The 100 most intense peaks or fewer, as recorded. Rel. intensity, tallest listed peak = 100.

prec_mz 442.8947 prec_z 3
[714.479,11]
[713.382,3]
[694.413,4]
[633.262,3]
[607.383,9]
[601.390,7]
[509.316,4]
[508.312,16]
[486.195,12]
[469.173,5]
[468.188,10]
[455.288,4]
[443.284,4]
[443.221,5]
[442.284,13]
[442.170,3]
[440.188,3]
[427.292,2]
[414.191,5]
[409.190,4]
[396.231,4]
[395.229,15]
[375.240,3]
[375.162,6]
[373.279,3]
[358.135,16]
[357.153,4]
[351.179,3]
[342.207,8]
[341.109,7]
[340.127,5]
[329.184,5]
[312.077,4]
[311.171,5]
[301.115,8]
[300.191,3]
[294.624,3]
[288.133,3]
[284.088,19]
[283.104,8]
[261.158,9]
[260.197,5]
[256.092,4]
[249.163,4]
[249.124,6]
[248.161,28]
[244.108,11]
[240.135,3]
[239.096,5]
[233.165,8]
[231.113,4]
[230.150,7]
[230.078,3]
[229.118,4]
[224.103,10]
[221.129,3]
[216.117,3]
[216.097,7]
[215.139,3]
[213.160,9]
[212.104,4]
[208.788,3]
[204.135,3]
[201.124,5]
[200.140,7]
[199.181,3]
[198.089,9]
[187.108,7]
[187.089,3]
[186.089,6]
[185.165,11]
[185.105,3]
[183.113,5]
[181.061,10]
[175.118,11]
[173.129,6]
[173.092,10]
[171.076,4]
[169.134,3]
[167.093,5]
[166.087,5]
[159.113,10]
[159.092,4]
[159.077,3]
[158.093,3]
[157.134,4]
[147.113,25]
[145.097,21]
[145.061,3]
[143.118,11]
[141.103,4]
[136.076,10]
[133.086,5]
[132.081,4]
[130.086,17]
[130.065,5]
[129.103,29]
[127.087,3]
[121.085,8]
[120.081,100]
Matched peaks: 147.113 [y1]; 248.161 [y2]; 395.229 [y3]; 508.312 [y4]; 607.383 [y5]; 694.413 [y6]; 186.089 [b1]; 301.115 [b2]; 358.135 [b3]; 486.195 [b4]; 633.262 [b5]; 129.103 [y1-H2O]; 130.086 [y1-NH3]; 230.150 [y2-H2O]; 283.104 [b2-H2O]; 284.088 [b2-NH3]; 340.127 [b3-H2O]; 341.109 [b3-NH3]; 468.188 [b4-H2O]; 469.173 [b4-NH3]; 158.093 [a1]; 159.113 [internal SV-CO]; 185.165 [internal VL-CO]; 187.108 [internal SV]; 213.160 [internal VL]; 221.129 [internal FT-CO]; 231.113 [internal FT-H2O]; 233.165 [internal LF-CO]; 249.124 [internal FT]; 261.158 [internal LF]; 300.191 [internal SVL]; 120.081 [immonium F]; 121.085 [immonium F isotope]; 249.163 [y2 isotope]; 396.231 [y3 isotope]; 509.316 [y4 isotope]
Shortlist:
1. (cam)-QDGQFSVLFTK	50%
2. QD(cam)GQFSVLFTK	35%
Protein: Alpha-2-HS-glycoprotein (AHSG, P12763)
Position in protein: 121-131
Species: Bos taurus
Observed mass: 1325.662 Da

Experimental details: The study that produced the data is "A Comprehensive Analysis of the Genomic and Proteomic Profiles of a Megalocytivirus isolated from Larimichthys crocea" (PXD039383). Organism: Megalocytivirus sp. Lysis in urea/SDS buffer, reduction with DTT, alkylation with iodoacetamide, acetone precipitation, trypsin digestion, C18 desalting; nanoLC C18 with Q Exactive HF, data-dependent acquisition, m/z 350-1500. The sample: strain: FD201807; material: supernatant of virus-infected cells; genome: OQ475017. The protein sample was treated with trypsin for digestion. Instrument: Q Exactive HF, HCD.